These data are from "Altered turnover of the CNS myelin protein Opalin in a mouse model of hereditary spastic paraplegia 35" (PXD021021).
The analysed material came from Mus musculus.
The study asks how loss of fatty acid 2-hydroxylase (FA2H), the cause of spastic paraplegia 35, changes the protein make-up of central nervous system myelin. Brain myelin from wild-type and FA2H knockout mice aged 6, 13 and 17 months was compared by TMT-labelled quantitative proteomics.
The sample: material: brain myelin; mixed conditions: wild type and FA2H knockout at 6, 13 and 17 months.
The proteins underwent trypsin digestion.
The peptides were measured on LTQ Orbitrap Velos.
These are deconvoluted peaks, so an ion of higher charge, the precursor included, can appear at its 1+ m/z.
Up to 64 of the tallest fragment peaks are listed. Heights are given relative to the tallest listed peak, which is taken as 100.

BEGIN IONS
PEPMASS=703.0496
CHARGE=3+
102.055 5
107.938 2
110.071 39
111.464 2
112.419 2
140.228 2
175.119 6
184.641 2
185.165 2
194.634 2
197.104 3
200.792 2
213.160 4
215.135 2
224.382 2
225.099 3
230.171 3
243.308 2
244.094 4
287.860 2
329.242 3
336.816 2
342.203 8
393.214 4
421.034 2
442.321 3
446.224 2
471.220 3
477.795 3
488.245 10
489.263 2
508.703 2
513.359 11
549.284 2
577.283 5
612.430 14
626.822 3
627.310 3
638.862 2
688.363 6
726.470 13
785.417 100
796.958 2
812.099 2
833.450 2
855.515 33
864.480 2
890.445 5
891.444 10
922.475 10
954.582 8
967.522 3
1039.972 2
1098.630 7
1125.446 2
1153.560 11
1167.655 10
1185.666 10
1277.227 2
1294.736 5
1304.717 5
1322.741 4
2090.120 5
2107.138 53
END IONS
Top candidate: [TMT6plex]-VIAVNEVGSSHPSLPSER
Conf.: 99%
Lower-ranked matches: none
Mods: a TMT 6/10/11-plex tag on the N-terminus | Formula: C88[13C]4H152N25[15N]O30 | Mass error: -0.1 ppm | Explained intensity: 82% | Protein match: Neurofascin (Nfasc, Q810U3) | Species: Mus musculus | Precursor neutral mass: 2106.127 Da | Order not fixed by the main ion series: G8-S9, S13-L14, P15-E17
Interpreted peaks:
m/z 102.055: imm(E)
m/z 110.071: imm(H)
m/z 175.119: y1
m/z 197.104: int SH-28
m/z 225.099: int SH
m/z 230.171: tag ion
m/z 244.094: int NE
m/z 329.242: b1
m/z 393.214: y7^2
m/z 442.321: b2
m/z 471.220: y4-17
m/z 488.245: y4
m/z 513.359: b3
m/z 577.283: y11^2
m/z 612.430: b4
m/z 626.822: y12^2
m/z 688.363: y6
m/z 726.470: b5
m/z 785.417: y7
m/z 855.515: b6
m/z 922.475: y8
m/z 954.582: b7
m/z 1098.630: b9
m/z 1153.560: y11
m/z 1167.655: b10-18
m/z 1185.666: b10
m/z 1294.736: a11
m/z 1304.717: b11-18
m/z 1322.741: b11
m/z 2107.138: precursor